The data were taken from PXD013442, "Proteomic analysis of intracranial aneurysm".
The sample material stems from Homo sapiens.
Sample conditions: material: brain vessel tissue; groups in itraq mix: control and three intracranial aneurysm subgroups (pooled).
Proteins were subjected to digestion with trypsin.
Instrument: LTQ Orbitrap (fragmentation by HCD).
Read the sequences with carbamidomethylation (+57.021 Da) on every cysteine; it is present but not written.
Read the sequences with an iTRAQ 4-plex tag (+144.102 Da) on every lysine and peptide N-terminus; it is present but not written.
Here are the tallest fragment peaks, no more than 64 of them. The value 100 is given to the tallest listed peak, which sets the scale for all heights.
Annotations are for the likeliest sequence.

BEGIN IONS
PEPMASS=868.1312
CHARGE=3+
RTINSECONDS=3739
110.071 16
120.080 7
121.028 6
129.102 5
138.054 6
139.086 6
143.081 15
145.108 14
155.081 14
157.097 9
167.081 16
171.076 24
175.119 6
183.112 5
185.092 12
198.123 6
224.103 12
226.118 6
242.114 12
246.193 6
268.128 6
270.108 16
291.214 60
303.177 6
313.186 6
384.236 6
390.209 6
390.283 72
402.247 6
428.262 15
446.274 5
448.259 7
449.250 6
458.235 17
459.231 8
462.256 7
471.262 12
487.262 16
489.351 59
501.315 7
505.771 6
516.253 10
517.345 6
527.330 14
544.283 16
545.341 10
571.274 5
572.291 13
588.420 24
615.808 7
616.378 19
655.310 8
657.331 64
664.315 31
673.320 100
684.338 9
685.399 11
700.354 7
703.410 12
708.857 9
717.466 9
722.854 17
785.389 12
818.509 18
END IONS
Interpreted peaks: y1+ at 291.21 | y2+ at 390.28 | y3+ at 489.35 | y4+ at 588.42 | y5+ at 717.47 | y6+ at 818.51 | b3+ at 446.27 | b4+ at 545.34 | b5+ at 616.38 | b6+ at 703.41 | b8++ at 471.26 | b10++ at 572.29 | b11++ at 615.81 | b12++ at 673.32 | b13++ at 722.85 | b3-H2O+ at 428.26 | b4-H2O+ at 527.33 | b6-H2O+ at 685.40 | b8-H2O++ at 462.26 | b9-H2O++ at 505.77 | b12-H2O++ at 664.32 | a4+ at 517.35 | int GV-CO at 129.10 | int GV at 157.10 | int PS-H2O at 167.08 | int PS at 185.09 | int PSG-H2O at 224.10 | int PSG at 242.11 | int PSGVTE at 571.27 | imm(H) at 110.07 | tag ion at 145.11
Peptide call: VTTVASHTSDSDVPSGVTEVVVK (0.99)
Mods: only the fixed ones; Monoisotopic mass: 2601.3741 Da; Backbone bonds with an ion: 15 of 22; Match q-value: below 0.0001; Protein: Clusterin (CLU, P10909); Position in protein: 386-408; Organism: Homo sapiens; Neutral mass: 2601.372 Da; Order taken from the database: V1-T3, H7-T8, S9-D10, P14-V17